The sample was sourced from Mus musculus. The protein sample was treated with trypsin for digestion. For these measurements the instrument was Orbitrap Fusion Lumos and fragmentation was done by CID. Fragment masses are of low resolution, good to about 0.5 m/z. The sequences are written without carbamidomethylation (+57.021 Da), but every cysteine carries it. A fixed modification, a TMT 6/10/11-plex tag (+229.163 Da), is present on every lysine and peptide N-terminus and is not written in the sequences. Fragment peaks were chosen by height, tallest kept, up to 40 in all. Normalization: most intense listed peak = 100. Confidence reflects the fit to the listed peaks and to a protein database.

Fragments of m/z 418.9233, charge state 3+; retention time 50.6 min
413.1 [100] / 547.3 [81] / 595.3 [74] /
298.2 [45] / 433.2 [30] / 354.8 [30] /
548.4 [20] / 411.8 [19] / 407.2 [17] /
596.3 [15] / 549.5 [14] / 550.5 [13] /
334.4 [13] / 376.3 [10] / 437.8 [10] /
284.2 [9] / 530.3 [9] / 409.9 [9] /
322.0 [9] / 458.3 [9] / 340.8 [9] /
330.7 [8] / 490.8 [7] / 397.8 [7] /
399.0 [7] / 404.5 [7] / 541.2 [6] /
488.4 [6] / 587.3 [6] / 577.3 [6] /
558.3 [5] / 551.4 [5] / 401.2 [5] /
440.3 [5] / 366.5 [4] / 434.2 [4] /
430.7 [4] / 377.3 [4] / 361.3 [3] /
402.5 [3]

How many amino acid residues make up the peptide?
It has 7 residues.

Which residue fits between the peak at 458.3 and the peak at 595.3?
For a gap of 137.0, the match is histidine (H), with residue mass 137.1.

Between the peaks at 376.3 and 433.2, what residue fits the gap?
Observed difference: 56.9. Matching residue: glycine (G). Residue mass: 57.0.

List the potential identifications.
{"LDHINGK": "very high, 98%"}

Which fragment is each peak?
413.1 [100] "precursor-H2O+++" / 547.3 [81] "y_3" / 595.3 [74] "b_3" /
298.2 [45] "b_3++" / 433.2 [30] "y_2" / 354.8 [30] "b_4++" /
548.4 [20] "y_3 iso1" / 411.8 [19] "b_5++" / 407.2 [17] "unknown" /
596.3 [15] "b_3 iso1" / 549.5 [14] "unknown" / 550.5 [13] "unknown" /
334.4 [13] "unknown" / 376.3 [10] "y_1" / 437.8 [10] "unknown" /
284.2 [9] "unknown" / 530.3 [9] "y_3-NH3" / 409.9 [9] "unknown" /
322.0 [9] "unknown" / 458.3 [9] "b_2" / 340.8 [9] "unknown" /
330.7 [8] "y_4++" / 490.8 [7] "unknown" / 397.8 [7] "unknown" /
399.0 [7] "unknown" / 404.5 [7] "unknown" / 541.2 [6] "unknown" /
488.4 [6] "unknown" / 587.3 [6] "unknown" / 577.3 [6] "b_3-H2O" /
558.3 [5] "unknown" / 551.4 [5] "unknown" / 401.2 [5] "unknown" /
440.3 [5] "unknown" / 366.5 [4] "unknown" / 434.2 [4] "y_2 iso1" /
430.7 [4] "unknown" / 377.3 [4] "y_1 iso1" / 361.3 [3] "unknown" /
402.5 [3] "unknown"

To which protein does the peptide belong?
Zinc finger matrin-type protein 2 (Zmat2, Q9CPW7), residues 96 to 102.